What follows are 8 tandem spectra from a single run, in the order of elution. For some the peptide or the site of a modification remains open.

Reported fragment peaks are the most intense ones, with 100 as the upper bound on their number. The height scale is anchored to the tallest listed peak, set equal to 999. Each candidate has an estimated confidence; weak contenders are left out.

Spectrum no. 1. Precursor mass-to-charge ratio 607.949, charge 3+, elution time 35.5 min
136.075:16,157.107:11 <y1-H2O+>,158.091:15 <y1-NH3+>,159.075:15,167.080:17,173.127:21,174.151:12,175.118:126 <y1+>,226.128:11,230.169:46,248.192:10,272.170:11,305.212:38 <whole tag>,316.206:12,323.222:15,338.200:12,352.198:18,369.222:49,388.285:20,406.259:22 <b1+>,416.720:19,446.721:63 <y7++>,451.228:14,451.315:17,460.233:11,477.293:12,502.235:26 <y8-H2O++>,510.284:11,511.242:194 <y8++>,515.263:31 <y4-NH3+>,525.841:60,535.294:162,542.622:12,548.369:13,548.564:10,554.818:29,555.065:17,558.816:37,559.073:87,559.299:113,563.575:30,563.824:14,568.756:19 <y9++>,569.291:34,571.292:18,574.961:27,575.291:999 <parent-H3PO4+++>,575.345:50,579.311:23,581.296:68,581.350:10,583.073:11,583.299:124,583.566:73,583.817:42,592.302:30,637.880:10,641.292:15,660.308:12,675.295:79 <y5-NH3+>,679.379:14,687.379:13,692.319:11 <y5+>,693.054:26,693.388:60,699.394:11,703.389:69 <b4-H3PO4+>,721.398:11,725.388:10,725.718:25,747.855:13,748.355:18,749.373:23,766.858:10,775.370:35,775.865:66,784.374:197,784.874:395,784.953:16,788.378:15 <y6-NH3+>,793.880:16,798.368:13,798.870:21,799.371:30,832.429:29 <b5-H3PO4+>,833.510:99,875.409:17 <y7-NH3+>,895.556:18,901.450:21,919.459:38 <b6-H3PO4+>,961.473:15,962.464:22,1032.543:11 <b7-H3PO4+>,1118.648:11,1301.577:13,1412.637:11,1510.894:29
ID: [+304.2071]-TLS[+79.9663]DESIC[+57.0215]SNRR - strong

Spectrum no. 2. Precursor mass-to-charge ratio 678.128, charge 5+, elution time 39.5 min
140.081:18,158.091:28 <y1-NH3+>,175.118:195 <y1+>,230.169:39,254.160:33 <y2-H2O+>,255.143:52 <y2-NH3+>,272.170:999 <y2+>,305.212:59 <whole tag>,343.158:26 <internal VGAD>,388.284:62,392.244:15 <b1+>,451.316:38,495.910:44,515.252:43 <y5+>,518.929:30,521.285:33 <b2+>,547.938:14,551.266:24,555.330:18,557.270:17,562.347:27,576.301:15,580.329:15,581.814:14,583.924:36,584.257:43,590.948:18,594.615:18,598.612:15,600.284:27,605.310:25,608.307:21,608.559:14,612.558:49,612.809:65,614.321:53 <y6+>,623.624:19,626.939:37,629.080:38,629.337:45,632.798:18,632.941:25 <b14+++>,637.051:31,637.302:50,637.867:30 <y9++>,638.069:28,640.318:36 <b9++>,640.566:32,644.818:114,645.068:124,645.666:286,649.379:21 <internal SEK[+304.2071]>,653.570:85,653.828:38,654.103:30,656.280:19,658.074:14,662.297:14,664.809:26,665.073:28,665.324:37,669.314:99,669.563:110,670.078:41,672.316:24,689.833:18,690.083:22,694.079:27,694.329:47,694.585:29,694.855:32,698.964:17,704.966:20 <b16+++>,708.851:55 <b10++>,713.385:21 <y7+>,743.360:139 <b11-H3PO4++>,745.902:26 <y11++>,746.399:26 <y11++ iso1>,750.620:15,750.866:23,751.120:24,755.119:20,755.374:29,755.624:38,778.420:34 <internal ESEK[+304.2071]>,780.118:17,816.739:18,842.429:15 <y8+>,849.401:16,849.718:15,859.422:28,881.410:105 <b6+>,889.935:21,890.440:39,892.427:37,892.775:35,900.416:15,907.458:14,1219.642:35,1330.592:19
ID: [+304.2071]-SESGTDLREHS[+79.9663]PSESEK[+304.2071]EVVGADPR - very strong

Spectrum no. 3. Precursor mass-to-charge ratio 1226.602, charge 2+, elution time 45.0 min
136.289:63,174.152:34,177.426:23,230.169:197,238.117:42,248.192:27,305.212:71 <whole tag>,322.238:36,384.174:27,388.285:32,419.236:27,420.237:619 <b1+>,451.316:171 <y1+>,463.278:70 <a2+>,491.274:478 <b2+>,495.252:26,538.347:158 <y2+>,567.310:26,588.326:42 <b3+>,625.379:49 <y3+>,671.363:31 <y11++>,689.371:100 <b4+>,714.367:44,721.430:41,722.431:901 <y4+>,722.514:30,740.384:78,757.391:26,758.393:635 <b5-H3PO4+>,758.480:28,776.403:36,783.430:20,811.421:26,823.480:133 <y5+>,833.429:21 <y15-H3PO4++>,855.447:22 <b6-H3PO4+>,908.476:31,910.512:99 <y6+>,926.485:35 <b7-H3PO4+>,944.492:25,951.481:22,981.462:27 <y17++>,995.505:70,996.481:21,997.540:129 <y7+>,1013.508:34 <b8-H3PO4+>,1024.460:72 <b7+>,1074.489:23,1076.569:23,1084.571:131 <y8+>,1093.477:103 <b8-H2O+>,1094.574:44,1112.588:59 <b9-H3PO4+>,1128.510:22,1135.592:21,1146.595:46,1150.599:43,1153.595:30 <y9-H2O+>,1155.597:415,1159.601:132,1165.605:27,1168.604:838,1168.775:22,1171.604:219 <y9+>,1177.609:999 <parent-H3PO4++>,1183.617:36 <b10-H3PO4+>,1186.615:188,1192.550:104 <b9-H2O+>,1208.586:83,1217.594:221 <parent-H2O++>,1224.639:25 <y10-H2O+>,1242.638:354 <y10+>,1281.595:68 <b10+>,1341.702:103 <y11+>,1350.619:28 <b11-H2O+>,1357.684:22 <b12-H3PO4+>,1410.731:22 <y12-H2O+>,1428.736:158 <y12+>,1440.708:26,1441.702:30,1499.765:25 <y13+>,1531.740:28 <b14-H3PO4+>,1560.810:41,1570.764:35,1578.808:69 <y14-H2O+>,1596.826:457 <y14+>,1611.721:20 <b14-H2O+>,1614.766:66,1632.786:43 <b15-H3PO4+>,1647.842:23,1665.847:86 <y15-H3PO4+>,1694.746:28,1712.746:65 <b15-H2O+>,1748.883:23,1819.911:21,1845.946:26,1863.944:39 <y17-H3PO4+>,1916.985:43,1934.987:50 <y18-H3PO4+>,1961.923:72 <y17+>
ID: [+304.2071]-DAPTS[+79.9663]PASVASSSSTPSSK[+304.2071] - very strong

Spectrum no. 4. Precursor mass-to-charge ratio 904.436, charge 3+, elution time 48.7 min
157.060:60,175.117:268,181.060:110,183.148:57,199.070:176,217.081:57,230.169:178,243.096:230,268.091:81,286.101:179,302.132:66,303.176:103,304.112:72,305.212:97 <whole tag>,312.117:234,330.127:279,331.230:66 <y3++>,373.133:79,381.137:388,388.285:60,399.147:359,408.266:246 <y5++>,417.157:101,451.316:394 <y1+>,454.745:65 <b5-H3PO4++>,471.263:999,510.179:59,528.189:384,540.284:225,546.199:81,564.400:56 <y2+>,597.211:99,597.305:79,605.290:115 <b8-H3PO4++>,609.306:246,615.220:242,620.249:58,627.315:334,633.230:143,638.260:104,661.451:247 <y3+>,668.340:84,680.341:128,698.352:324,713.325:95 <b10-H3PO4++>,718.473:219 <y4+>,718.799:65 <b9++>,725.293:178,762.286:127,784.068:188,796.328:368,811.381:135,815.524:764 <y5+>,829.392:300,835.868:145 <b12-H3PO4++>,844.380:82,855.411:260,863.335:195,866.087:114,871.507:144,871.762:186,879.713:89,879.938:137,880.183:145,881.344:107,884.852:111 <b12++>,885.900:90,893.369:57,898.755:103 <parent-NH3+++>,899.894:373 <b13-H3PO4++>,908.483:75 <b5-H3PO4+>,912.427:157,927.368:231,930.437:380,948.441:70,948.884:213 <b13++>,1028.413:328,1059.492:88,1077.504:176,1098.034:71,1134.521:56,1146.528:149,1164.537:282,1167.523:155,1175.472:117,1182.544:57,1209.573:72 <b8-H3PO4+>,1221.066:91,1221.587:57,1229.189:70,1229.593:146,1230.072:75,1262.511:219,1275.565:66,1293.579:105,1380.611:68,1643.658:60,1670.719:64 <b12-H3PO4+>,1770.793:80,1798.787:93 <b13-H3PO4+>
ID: [+304.2071]-YRSQS[+79.9663]GEDESMNQPGPIK[+304.2071] - strong; else [+304.2071]-YRS[+79.9663]QSGEDESMNQPGPIK[+304.2071] - very weak

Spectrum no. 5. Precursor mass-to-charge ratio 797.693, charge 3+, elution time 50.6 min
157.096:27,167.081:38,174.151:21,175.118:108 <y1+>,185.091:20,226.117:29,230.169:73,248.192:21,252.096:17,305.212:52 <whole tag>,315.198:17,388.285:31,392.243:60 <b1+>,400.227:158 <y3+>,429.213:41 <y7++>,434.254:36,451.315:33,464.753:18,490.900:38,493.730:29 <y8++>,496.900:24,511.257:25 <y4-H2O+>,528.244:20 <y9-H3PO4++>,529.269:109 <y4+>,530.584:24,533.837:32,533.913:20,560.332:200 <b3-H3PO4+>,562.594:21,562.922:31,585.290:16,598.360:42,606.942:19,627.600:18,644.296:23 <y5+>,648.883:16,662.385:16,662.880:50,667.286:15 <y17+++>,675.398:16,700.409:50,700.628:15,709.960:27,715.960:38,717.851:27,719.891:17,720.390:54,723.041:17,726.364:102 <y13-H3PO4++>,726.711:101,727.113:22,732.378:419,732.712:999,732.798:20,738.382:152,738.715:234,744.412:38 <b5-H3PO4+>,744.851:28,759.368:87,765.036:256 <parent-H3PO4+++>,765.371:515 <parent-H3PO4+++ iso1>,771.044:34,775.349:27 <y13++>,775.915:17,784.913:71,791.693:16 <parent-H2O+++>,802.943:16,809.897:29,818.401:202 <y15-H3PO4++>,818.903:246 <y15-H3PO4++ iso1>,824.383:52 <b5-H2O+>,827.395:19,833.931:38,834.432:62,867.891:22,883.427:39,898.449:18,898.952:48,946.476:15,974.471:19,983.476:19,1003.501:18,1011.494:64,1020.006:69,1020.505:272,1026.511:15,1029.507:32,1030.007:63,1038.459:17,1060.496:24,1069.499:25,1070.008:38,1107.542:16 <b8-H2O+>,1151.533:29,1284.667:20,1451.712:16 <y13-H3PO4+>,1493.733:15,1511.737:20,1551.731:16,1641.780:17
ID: [+304.2071]-SVS[+79.9663]PSPSVLS[+79.9663]EGRDEPQR - strong

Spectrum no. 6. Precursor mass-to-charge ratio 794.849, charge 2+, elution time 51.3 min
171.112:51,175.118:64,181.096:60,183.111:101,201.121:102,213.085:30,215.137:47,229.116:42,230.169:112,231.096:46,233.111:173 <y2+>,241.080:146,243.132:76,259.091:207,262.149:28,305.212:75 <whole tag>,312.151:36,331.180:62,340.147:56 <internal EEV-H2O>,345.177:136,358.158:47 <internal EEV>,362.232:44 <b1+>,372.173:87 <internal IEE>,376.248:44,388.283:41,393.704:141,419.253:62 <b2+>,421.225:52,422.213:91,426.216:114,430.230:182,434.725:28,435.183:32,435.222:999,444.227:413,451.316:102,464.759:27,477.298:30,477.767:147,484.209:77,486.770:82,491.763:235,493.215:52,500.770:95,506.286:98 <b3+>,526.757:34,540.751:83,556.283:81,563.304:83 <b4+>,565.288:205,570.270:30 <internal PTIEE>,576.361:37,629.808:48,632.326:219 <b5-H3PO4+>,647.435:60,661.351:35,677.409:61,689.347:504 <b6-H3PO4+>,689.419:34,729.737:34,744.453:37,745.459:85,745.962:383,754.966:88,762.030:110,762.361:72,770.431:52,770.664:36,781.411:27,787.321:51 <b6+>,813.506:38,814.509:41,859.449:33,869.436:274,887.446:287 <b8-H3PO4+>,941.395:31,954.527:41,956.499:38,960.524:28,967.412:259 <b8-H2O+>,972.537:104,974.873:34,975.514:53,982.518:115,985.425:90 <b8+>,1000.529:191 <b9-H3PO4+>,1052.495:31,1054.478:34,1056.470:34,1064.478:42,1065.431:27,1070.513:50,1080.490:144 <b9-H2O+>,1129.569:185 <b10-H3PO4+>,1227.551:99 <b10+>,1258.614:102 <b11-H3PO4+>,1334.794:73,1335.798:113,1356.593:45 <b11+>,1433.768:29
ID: [+304.2071]-GGSGS[+79.9663]GPTIEEVD - very strong

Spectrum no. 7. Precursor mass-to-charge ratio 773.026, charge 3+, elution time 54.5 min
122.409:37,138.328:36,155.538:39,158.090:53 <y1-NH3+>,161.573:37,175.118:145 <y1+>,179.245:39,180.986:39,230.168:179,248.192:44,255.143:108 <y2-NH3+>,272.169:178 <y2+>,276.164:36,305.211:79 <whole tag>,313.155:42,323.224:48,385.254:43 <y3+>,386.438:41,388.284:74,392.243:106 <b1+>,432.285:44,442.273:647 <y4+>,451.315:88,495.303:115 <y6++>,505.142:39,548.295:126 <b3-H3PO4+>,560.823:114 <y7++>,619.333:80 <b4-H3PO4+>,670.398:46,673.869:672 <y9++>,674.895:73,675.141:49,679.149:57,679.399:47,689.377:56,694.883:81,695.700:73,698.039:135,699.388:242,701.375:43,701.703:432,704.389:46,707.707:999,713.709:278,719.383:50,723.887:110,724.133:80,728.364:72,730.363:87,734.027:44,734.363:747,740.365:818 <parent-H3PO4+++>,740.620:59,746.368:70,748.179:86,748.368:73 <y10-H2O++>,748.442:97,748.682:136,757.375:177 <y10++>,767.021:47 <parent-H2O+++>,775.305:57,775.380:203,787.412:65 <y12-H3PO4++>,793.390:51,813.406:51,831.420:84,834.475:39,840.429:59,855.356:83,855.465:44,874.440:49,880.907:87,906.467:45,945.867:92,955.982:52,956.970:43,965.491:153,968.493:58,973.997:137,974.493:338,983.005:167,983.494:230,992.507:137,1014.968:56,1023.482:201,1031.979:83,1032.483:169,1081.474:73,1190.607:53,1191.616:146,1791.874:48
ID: [+304.2071]-SSS[+79.9663]ASS[+79.9663]PEMK[+304.2071]DGLPR - weak; else [+304.2071]-SS[+79.9663]SASS[+79.9663]PEMK[+304.2071]DGLPR - very weak

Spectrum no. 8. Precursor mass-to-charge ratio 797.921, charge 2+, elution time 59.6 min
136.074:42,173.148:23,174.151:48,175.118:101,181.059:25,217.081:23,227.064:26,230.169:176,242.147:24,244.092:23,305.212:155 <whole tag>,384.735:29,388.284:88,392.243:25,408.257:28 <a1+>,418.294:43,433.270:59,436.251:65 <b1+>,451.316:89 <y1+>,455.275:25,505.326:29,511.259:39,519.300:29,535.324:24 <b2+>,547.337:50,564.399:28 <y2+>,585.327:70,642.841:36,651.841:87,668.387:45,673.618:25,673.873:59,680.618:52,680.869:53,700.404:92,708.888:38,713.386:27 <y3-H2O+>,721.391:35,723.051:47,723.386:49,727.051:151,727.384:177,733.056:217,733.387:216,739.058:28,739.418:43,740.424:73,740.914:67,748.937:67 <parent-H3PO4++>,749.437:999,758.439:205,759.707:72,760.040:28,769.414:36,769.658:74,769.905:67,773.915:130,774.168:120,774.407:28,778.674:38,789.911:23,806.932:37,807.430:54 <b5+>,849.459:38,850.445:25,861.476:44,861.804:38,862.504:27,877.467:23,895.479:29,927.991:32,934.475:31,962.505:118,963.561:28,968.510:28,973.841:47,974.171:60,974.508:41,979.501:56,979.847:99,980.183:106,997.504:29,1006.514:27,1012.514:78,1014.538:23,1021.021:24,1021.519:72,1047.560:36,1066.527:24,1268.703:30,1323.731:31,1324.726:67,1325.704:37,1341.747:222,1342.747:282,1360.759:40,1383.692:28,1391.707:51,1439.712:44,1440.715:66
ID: [+304.2071]-MVTGNGS[+79.9663]LK[+304.2071] - strong

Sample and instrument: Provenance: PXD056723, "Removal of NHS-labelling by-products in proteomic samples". Species listed for the study: Homo sapiens and Bos taurus. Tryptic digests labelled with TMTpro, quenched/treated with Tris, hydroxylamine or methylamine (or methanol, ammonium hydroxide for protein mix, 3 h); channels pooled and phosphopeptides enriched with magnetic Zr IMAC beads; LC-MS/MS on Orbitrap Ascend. Sample conditions: strain: Expi293; material: cell line tryptic peptides; treatment: pooled quench conditions; extract: phosphopeptide enriched (Zr IMAC); pooled channels: Tris, hydroxylamine, methylamine quench. Proteins were digested with trypsin. Data were collected with HCD fragmentation on Orbitrap Ascend.